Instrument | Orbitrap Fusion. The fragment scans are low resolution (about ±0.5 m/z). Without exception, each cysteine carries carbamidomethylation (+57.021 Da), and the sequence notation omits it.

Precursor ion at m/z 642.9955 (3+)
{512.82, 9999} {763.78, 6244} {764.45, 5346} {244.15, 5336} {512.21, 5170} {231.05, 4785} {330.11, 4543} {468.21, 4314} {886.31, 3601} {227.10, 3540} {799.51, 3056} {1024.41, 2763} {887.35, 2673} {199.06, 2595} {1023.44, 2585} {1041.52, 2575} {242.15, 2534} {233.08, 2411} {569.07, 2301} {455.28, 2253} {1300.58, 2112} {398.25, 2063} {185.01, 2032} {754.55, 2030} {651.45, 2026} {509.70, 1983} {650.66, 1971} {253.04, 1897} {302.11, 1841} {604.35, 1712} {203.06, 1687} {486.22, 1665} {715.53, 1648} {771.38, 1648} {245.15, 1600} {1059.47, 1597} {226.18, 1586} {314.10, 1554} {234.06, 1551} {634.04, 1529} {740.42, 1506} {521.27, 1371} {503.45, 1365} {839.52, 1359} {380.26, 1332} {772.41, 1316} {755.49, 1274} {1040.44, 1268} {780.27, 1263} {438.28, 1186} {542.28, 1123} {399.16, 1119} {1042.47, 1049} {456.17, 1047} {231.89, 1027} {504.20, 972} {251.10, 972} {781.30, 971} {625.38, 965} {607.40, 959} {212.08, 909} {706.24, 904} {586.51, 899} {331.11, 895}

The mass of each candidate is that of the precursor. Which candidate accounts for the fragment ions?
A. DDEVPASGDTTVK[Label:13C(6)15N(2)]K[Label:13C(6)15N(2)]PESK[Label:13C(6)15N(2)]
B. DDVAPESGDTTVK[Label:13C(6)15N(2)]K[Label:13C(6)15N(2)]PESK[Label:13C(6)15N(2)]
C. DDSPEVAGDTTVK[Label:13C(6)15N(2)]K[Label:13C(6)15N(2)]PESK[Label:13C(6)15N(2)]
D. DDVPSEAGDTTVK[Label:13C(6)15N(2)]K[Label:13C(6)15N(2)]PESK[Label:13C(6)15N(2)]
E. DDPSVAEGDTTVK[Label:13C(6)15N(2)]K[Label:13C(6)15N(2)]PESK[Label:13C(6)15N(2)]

B
The b and y ions that match come to 14 for A, 18 for B, 12 for C, 14 for D and 12 for E.

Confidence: 0.99
Annotated peaks:
| m/z | ion |
|---|---|
| 763.78 | y14++ |
| 231.05 | b2+ |
| 330.11 | b3+ |
| 468.21 | y4+ |
| 886.31 | b9+ |
| 799.51 | y15++ |
| 1041.52 | y9+ |
| 242.15 | y2+ |
| 1300.58 | y12+ |
| 302.11 | a3+ |
| 604.35 | y5+ |
| 203.06 | a2+ |
| 715.53 | y13++ |
| 771.38 | b8+ |
| 740.42 | y6+ |
| 521.27 | y9++ |
| 839.52 | y7+ |
| 1042.47 | y9+ isotope |
| 607.40 | y11++ |